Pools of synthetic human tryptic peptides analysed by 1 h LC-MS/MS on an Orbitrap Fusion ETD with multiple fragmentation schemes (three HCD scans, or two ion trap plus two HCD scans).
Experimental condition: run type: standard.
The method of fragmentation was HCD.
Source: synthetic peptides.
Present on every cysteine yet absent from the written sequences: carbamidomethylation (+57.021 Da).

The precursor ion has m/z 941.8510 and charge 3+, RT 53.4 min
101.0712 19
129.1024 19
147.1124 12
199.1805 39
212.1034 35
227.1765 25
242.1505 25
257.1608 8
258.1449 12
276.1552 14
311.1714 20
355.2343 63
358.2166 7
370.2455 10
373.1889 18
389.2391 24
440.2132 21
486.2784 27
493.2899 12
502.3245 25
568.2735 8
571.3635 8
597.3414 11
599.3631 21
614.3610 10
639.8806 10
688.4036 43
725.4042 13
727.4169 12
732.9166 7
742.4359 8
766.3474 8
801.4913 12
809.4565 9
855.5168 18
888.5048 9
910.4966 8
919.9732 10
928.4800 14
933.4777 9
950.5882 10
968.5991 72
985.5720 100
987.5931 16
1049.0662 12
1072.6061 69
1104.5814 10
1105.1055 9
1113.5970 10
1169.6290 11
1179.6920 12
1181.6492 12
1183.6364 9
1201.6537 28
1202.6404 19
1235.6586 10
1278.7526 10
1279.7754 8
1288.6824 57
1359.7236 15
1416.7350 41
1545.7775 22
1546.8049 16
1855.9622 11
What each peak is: immonium Q at 101.0712, y1-H2O at 129.1024, y1 at 147.1124, a2 at 199.1805, internal PN at 212.1034, b2 at 227.1765, internal LQ at 242.1505, internal QK at 257.1608, y2-H2O at 258.1449, y2 at 276.1552, internal PNV at 311.1714, b3 at 355.2343, internal LQK at 370.2455, internal LQM at 373.1889, y3 at 389.2391, internal PNVE at 440.2132, b4 at 486.2784, y8++ at 493.2899, y4 at 502.3245, internal PNVEGA at 568.2735, a5 at 571.3635, internal PSIWL at 597.3414, b5 at 599.3631, b11++ at 639.8806, y5 at 688.4036, b6 at 727.4169, b13++ at 732.9166, y6 at 801.4913, b7 at 855.5168, y17++ at 928.4800, b8-H2O at 950.5882, b8 at 968.5991, y8 at 985.5720, y19++ at 1049.0662, y9 at 1072.6061, y20-NH3++ at 1104.5814, y21++ at 1169.6290, b10 at 1179.6920, y10-H2O at 1183.6364, y10 at 1201.6537, b11 at 1278.7526, y11 at 1288.6824, y12 at 1359.7236, y13 at 1416.7350, y14 at 1545.7775, y17 at 1855.9622
Top candidate: LLQMLQKLPNVEGASESPSIWLLEK
P(correct): 0.99
Modifications: none
Theoretical neutral mass: 2822.5252 Da
Precursor mass error: +2.1 ppm
Observed mass: 2822.531 Da
Stretches of unproven order: P9-N10, P18-S19